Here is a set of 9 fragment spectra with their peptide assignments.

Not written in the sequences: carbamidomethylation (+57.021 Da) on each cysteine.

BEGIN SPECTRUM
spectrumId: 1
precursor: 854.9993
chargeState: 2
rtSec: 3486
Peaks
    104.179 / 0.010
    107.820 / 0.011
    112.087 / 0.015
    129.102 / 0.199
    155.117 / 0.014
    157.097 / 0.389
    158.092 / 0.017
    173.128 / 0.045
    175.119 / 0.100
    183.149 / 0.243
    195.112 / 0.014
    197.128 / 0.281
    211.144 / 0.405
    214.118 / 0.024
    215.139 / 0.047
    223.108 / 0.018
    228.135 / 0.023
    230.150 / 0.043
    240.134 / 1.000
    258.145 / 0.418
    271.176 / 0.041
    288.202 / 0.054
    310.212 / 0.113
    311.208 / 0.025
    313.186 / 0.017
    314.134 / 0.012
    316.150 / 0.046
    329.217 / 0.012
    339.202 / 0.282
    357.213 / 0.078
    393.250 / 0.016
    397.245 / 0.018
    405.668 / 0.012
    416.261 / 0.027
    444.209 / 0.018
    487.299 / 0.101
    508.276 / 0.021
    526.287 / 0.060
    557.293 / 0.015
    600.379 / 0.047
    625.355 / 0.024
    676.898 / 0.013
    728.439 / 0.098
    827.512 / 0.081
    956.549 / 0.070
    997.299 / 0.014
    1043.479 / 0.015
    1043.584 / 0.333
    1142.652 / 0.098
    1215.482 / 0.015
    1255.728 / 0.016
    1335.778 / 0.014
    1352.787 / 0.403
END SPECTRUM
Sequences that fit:
* (+43.01)-ITVPLVSEVQIAQLR - 0.99
Mods: carbamylation on the N-terminus | Elemental formula: C76H133N21O23 | Mass error: -2.5 ppm | Share of listed intensity explained: 94% | Species: Homo sapiens
Interpreted peaks: 112.09 imm(R-NH3), 129.10 a_1, 157.10 b_1, 158.09 y_1-NH3, 175.12 y_1, 183.15 int. PL-CO, 197.13 int. VP, 211.14 int. PL, 228.14 int. VQ, 230.15 a_2, 240.13 b_2-H2O, 258.15 b_2, 271.18 y_2-NH3, 288.20 y_2, 310.21 int. VPL, 313.19 int. QIA, 316.15 int. VSE, 329.22 a_3, 339.20 b_3-H2O, 357.21 b_3, 397.25 int. PLVS, 416.26 y_3, 444.21 int. SEVQ, 487.30 y_4, 526.29 int. PLVSE, 600.38 y_5, 625.36 int. PLVSEV, 676.90 y_12++, 728.44 y_6, 827.51 y_7, 956.55 y_8, 1043.58 y_9, 1142.65 y_10, 1255.73 y_11, 1352.79 y_12

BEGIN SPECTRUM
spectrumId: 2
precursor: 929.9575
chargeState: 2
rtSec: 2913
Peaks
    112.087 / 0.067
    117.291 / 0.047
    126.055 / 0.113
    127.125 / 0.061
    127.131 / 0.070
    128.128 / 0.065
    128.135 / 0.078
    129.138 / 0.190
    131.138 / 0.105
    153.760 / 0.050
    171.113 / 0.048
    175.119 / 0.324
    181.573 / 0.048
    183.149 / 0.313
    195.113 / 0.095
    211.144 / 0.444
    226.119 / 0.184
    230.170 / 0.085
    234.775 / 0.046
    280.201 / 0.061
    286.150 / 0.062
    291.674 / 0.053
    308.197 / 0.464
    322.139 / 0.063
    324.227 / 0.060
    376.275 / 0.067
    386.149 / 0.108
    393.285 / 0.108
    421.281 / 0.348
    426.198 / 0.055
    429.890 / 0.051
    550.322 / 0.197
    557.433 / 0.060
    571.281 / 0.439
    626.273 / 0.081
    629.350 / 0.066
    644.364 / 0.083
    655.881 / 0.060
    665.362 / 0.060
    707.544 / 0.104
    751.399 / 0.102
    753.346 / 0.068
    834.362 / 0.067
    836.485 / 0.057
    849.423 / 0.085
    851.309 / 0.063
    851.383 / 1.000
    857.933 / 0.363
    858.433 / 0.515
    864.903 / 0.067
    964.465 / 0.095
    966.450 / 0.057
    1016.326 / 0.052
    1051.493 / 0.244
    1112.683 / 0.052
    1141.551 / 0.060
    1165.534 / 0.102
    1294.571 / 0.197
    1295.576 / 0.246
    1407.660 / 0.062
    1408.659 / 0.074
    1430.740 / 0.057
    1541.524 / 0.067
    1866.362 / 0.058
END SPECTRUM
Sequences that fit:
* (+43.01)-TPPLLENSLPQCYQR - 0.99
Mods: carbamylation on the N-terminus | Elemental formula: C80H127N23O26S | Mass error: -2.1 ppm | Share of listed intensity explained: 54% | Species: Homo sapiens
Interpreted peaks: 112.09 imm(R-NH3), 175.12 y_1, 286.15 y_2-NH3, 308.20 int. PPL, 324.23 int. PLL, 386.15 int. PQC, 421.28 int. PPLL, 550.32 int. PPLLE, 626.27 y_4, 834.36 y_6-NH3, 849.42 y_14-NH3++, 851.38 y_6, 857.93 y_14++, 858.43 y_14++ iso1, 964.47 y_7, 1051.49 y_8, 1165.53 y_9, 1294.57 y_10, 1295.58 y_10 iso1, 1407.66 y_11, 1408.66 y_11 iso1

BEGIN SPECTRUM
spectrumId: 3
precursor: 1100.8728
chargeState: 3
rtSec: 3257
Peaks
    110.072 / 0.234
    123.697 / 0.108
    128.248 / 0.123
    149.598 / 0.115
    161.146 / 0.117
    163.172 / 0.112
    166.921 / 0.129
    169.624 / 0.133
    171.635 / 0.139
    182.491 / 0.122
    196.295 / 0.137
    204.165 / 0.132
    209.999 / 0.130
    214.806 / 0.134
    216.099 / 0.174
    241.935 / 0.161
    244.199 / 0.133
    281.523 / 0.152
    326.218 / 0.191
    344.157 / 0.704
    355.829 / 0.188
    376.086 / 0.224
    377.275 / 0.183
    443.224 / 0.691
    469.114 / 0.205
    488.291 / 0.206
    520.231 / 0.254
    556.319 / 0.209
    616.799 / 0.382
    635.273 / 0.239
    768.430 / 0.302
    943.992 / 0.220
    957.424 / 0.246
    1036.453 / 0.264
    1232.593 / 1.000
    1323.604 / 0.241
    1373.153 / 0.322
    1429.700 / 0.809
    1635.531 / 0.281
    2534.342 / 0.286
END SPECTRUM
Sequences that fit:
* SQQVIVQGVHELYDLEETPVSWKDDTER - 0.90
Mods: none | Elemental formula: C144H222N38O51 | Mass error: +0.6 ppm | Share of listed intensity explained: 55%
Interpreted peaks: 110.07 imm(H), 216.10 b_2, 344.16 b_3, 443.22 b_4, 520.23 y_4, 556.32 b_5, 616.80 y_10++, 635.27 y_5, 1036.45 y_8, 1232.59 y_10, 1323.60 y_22++, 1373.15 y_23++, 1429.70 y_24++

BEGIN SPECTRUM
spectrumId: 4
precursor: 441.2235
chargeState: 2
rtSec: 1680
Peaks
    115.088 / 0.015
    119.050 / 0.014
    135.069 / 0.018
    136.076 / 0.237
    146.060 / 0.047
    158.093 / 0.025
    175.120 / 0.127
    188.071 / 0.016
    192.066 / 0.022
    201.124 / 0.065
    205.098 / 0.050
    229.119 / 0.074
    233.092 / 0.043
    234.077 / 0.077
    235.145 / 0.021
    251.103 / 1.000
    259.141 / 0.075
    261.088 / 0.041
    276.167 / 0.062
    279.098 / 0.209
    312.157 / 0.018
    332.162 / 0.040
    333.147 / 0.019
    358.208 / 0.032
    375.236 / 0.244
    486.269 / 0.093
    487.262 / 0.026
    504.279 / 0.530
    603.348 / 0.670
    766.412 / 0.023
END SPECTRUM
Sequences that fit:
* N(+0.98)YVEVTR - 0.99
Mods: deamidation on N1 | Elemental formula: C38H60N10O14 | Mass error: +3.9 ppm | Share of listed intensity explained: 89% | Species: Homo sapiens
Interpreted peaks: 136.08 imm(Y), 158.09 y_1-NH3, 175.12 y_1, 201.12 int. VT, 229.12 int. VE, 251.10 a_2, 259.14 y_2-NH3, 261.09 b_2-H2O, 276.17 y_2, 279.10 b_2, 358.21 y_3-NH3, 375.24 y_3, 486.27 y_4-H2O, 504.28 y_4, 603.35 y_5, 766.41 y_6

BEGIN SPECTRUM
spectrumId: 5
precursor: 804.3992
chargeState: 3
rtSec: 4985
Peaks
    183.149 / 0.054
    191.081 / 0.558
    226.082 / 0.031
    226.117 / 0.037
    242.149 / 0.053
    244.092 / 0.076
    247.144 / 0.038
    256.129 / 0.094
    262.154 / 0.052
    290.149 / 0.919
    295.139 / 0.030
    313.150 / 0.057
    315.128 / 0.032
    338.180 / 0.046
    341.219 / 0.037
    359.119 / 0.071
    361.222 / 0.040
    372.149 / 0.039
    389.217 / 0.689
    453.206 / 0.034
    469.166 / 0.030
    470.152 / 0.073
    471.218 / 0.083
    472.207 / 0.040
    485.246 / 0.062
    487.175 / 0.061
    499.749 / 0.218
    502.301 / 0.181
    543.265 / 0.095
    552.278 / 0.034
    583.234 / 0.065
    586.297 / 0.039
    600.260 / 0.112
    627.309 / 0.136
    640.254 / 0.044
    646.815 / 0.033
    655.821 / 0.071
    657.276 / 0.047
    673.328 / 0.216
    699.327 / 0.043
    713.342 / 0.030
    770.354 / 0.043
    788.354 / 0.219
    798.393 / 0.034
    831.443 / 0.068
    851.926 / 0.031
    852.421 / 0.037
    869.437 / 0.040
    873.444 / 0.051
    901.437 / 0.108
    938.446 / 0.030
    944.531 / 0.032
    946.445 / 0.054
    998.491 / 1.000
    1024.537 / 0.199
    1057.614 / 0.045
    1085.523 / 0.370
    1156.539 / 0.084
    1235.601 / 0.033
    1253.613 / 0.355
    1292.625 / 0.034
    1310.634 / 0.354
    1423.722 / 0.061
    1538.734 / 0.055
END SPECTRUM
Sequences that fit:
* (+43.01)-FVVIQNEDLGPASPLDSTFYR - 0.99
Mods: carbamylation on the N-terminus | Elemental formula: C109H163N27O35 | Mass error: -2.0 ppm | Share of listed intensity explained: 83% | Species: Homo sapiens
Interpreted peaks: 191.08 b_1, 226.08 int. NE-H2O, 226.12 int. GPA, 242.15 int. IQ, 244.09 int. NE, 256.13 int. PAS, 262.15 a_2, 290.15 b_2, 313.15 int. GPAS, 338.18 y_2, 341.22 int. VIQ, 359.12 int. NED, 361.22 a_3, 372.15 int. QNE, 389.22 b_3, 485.25 y_3, 487.18 int. QNED, 499.75 y_8++, 502.30 b_4, 543.27 y_9++, 586.30 y_4, 627.31 y_11++, 646.82 y_12-H2O++, 655.82 y_12++, 673.33 y_5, 788.35 y_6, 798.39 precursor-H2O+++, 873.44 b_7, 901.44 y_7, 946.45 y_17-H2O++, 998.49 y_8, 1085.52 y_9, 1235.60 y_11-H2O, 1253.61 y_11, 1292.63 y_12-H2O, 1310.63 y_12, 1423.72 y_13, 1538.73 y_14

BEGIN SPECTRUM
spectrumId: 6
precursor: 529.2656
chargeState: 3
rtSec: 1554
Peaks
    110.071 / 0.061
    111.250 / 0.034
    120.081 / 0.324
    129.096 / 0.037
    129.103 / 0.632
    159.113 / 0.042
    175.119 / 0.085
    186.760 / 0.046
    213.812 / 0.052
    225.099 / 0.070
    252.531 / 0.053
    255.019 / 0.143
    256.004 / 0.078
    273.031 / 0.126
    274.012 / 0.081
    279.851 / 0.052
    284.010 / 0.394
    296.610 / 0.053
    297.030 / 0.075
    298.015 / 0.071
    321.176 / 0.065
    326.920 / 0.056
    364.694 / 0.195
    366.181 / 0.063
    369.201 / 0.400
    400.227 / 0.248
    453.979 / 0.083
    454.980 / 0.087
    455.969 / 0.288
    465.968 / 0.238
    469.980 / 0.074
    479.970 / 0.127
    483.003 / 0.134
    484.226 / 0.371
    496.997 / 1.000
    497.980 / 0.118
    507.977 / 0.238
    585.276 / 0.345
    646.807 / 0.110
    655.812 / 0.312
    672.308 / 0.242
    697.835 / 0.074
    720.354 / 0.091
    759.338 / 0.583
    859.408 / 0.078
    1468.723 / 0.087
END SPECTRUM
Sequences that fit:
* FKLDHSVSSTN(+0.98)GHR - 0.98
Mods: deamidation on N11 | Elemental formula: C67H104N22O23 | Mass error: +6.6 ppm | Share of listed intensity explained: 38% | Species: Homo sapiens
Interpreted peaks: 110.07 imm(H), 120.08 imm(F), 175.12 y_1, 321.18 b_5++, 364.69 b_6++, 366.18 int. LDH, 369.20 y_3, 484.23 y_4, 585.28 y_5, 646.81 y_12-H2O++, 655.81 y_12++, 672.31 y_6, 759.34 y_7

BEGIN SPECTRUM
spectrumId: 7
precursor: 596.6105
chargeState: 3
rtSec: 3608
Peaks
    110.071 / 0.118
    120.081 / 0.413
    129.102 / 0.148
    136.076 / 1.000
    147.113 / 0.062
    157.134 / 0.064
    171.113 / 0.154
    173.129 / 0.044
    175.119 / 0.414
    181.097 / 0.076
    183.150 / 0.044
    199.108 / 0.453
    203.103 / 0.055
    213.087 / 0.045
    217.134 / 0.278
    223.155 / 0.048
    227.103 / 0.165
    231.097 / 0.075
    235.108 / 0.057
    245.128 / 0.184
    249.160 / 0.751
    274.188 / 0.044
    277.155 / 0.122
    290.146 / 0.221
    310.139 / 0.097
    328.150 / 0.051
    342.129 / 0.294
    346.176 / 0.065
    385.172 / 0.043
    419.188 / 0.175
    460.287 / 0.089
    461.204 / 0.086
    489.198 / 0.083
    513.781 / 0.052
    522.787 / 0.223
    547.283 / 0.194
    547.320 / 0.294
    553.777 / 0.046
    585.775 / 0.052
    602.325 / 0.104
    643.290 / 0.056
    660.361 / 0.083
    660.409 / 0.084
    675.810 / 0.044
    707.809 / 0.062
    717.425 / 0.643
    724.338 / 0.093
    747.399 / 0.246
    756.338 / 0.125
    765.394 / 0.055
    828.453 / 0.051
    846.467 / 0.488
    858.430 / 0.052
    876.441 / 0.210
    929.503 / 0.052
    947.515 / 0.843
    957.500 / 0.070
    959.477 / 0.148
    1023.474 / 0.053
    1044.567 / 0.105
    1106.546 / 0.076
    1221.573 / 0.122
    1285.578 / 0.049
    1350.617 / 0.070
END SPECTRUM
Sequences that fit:
* YLPEDFM(+15.99)ESLKEDR - 0.99
Mods: oxidation on M7 | Elemental formula: C78H118N18O28S | Mass error: +0.7 ppm | Share of listed intensity explained: 48% | Species: Homo sapiens
Interpreted peaks: 120.08 imm(F), 136.08 imm(Y), 175.12 y_1, 249.16 a_2, 277.16 b_2, 290.15 y_2, 342.13 int. PED, 419.19 y_3, 489.20 int. PEDF, 547.28 y_4, 553.78 y_9-CH4SO++, 585.78 y_9++, 643.29 y_10++, 660.36 y_5, 675.81 y_11-CH4SO++, 707.81 y_11++, 724.34 y_12-CH4SO++, 747.40 y_6, 756.34 y_12++, 858.43 y_7-H2O, 876.44 y_7, 959.48 y_8-CH4SO, 1023.47 y_8, 1106.55 y_9-CH4SO, 1221.57 y_10-CH4SO, 1285.58 y_10, 1350.62 y_11-CH4SO

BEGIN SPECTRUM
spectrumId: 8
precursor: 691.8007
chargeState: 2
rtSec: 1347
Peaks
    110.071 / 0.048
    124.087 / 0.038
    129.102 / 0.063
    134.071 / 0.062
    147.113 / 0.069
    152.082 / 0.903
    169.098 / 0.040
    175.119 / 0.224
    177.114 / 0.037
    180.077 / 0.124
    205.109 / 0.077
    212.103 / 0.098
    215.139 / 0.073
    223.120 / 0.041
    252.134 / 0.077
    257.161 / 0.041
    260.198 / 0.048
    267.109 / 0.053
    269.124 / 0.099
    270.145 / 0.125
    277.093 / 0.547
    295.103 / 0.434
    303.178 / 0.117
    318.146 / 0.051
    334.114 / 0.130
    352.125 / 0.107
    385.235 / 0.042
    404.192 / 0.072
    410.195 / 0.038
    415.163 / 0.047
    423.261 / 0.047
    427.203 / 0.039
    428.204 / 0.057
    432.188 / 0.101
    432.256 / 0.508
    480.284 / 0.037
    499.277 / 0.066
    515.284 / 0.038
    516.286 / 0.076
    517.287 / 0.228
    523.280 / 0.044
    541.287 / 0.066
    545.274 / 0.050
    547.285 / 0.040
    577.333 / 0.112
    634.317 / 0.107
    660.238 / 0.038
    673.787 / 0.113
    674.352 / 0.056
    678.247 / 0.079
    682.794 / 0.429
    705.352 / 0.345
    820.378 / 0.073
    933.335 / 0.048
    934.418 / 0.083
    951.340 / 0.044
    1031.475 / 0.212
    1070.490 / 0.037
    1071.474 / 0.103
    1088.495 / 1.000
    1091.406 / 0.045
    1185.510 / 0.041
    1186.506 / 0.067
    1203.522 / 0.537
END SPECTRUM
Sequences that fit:
* (+43.01)-HNGPNDASDGTVR - 0.90
Mods: carbamylation on the N-terminus | Elemental formula: C53H83N21O23 | Mass error: -7.4 ppm | Share of listed intensity explained: 39% | Species: Homo sapiens
Interpreted peaks: 110.07 imm(H), 175.12 y_1, 257.16 y_2-NH3, 269.12 int. NGP, 432.26 y_4, 547.29 y_5, 634.32 y_6, 682.79 precursor-H2O++, 705.35 y_7, 820.38 y_8, 933.34 b_9-H2O, 934.42 y_9, 1031.48 y_10, 1070.49 y_11-H2O, 1071.47 y_11-NH3, 1088.50 y_11, 1091.41 b_11-H2O, 1185.51 y_12-NH3

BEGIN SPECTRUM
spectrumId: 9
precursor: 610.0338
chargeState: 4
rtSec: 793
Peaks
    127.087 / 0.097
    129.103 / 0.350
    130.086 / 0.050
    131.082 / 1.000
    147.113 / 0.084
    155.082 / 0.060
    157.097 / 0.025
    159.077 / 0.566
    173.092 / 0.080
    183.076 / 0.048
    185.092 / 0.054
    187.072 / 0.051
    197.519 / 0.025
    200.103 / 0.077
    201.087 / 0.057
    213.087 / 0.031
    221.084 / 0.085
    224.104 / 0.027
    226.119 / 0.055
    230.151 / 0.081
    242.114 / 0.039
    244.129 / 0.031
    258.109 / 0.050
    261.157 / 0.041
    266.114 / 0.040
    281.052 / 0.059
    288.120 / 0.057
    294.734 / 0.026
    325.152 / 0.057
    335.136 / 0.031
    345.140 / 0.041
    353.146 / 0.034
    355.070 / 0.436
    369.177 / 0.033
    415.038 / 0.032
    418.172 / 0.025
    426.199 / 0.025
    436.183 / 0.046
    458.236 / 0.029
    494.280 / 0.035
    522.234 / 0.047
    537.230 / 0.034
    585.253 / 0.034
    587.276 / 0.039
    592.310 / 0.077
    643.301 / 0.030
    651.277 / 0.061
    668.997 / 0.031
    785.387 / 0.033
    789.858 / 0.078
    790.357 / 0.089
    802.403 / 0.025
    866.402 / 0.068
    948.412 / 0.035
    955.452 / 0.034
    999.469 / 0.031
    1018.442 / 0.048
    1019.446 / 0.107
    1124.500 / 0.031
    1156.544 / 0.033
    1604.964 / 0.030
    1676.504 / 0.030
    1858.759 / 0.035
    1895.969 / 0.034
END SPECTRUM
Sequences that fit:
* SAEGPSTTKPDDKEQSKEM(+15.99)NNK - 0.90
Mods: oxidation on M19 | Elemental formula: C97H161N29O42S | Mass error: -0.6 ppm | Share of listed intensity explained: 66% | Species: Homo sapiens
Interpreted peaks: 127.09 int. GP-CO, 129.10 y_1-H2O, 130.09 y_1-NH3, 131.08 y_2++, 147.11 y_1, 155.08 int. GP, 157.10 int. PS-CO, 159.08 b_2, 173.09 int. AE-CO, 183.08 int. AE-H2O, 185.09 int. PS, 187.07 int. EG, 201.09 int. AE, 213.09 int. PD, 224.10 int. GPS-H2O, 230.15 int. TK, 242.11 int. GPS, 244.13 y_2-NH3, 258.11 int. EQ, 261.16 y_2, 288.12 b_3, 345.14 b_4, 458.24 y_4-CH4SO, 522.23 y_4, 585.25 b_12-NH3++, 587.28 y_5-CH4SO, 651.28 y_5, 789.86 y_13++, 790.36 y_13++ iso1, 802.40 y_7-CH4SO, 866.40 y_7

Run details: The sample was prepared from Homo sapiens. The proteins underwent trypsin digestion. These are HCD spectra.